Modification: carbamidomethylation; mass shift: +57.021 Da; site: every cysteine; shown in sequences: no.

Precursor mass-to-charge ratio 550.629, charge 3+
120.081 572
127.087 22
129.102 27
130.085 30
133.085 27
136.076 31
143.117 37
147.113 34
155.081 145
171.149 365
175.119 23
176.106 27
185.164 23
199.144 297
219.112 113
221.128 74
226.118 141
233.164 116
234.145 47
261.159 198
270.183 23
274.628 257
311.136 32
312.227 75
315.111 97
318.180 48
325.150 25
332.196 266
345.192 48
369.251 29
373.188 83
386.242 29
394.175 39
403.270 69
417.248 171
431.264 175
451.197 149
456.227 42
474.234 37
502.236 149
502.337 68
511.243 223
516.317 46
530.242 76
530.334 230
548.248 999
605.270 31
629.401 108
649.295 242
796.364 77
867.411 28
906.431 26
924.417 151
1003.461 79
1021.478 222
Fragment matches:
147.113 y1
234.145 y2
394.175 y3
451.197 y4
548.248 y5
274.628 y5(2+)
649.295 y6
325.150 y6(2+)
796.364 y7
867.411 y8
924.417 y9
1021.478 y10
511.243 y10(2+)
199.144 b2
312.227 b3
530.334 b5
629.401 b6
129.102 y1-H2O
130.085 y1-NH3
530.242 y5-H2O
1003.461 y10-H2O
502.236 y10-H2O(2+)
171.149 a2
502.337 a5
127.087 internal PG-CO
155.081 internal PG
219.112 internal FA
226.118 internal PGA
233.164 internal IF-CO
261.159 internal IF
315.111 internal PGC
318.180 internal FAV
332.196 internal IFA
373.188 internal PGAF
431.264 internal VIFA
474.234 internal PGAFT
120.081 Imm-F
Best match: VVIFAVPGAFTPGCSK (prob. 99%)
Modifications: only the fixed ones
Molecular formula: C77H120N18O20S
Calculated mass: 1648.8647 Da
Bond coverage: 13 of 15
From protein: Peroxiredoxin-5 (NEZAVI_LOCUS15772, A0A9P0HV44)
Protein's organism: Nezara viridula

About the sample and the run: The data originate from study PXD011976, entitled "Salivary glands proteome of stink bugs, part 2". Sample from Nezara viridula. Conditions of this sample: material: salivary glands; sex and stage: mature female; extract: soluble protein extract, trypsin digest. The protease here was trypsin. Spectra were acquired on Q Exactive Plus.